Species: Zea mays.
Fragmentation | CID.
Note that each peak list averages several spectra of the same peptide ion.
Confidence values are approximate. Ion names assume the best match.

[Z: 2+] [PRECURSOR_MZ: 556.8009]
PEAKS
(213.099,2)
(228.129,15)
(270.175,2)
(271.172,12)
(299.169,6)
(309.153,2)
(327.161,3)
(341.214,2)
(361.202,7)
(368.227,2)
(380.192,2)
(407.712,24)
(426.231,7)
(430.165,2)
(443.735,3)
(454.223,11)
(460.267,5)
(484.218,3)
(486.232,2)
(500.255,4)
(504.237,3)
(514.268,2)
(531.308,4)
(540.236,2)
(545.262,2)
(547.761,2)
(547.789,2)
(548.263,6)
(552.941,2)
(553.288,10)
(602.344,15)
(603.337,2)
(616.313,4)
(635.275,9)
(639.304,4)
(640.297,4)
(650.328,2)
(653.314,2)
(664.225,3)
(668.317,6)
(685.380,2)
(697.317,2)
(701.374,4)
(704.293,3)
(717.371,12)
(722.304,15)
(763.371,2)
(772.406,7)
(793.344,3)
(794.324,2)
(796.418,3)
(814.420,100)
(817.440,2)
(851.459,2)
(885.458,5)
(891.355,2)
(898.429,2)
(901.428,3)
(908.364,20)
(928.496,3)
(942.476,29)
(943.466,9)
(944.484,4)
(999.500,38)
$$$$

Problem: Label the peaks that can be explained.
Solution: 361.202: y3 +VDK | 460.267: y4 +V | 531.308: y5 +A | 602.344: y6 +A | 717.371: y7 +D | 814.420: y8 +P | 407.712: y8++ | 885.458: y9 +A | 942.476: y10 +G | 999.500: y11 +G | 500.255: y11++ | 228.129: b3 +LGG | 299.169: b4 +A | 653.314: b8 | 851.459: b10 +VV | 796.418: y8-H2O | 271.172: a4 | 547.789: precursor-H2O++ | 270.175: AVV internal | 341.214: AAVV internal | 454.223: PDAAV internal | 553.288: PDAAVV internal | 943.466: y10 M+1 | 944.484: y10 M+2

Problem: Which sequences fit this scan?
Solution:
1. LGGAPDAAVVDK (confident)

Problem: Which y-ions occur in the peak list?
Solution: y3, y4, y5, y6, y7, y8, y9, y10 and y11.

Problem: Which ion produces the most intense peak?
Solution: Peak m/z 814.420 -> y8: the last 8 residues (PDAAVVDK), charge 1+.